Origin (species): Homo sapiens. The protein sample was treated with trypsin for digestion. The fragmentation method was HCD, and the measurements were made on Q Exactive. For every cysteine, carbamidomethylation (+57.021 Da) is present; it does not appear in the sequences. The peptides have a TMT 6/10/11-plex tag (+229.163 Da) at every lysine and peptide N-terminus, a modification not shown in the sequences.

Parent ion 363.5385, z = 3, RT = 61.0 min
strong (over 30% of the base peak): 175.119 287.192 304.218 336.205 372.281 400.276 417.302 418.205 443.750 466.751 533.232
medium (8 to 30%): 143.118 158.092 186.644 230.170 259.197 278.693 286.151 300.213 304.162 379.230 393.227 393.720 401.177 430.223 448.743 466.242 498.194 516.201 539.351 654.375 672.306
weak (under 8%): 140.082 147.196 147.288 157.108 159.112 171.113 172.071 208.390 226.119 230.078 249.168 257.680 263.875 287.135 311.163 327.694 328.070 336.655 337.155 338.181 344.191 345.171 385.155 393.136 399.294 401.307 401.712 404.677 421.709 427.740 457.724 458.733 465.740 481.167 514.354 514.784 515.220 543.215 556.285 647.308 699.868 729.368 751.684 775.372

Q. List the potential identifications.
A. GIRDNER
How sure: secure

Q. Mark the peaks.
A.
175.119: y1
287.192: b1
400.276: b2
418.205: y3
533.232: y4
372.281: a2
336.205: b4^2
672.306: y5-NH3
304.162: y2
230.170: intact tag
401.177: y3-NH3
448.743: b6-H2O^2
393.227: b5^2
539.351: b3-NH3
516.201: y4-NH3
654.375: b4-NH3
158.092: y1-NH3
286.151: y2-H2O
259.197: a1
278.693: b3^2
515.220: y4-H2O
287.135: y2-NH3
327.694: b4-NH3^2
401.712: y6^2
336.655: y5-NH3^2
345.171: y5^2
157.108: y1-H2O
230.078: int. DN

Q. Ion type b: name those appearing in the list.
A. b1, b2, b3, b4 and b5.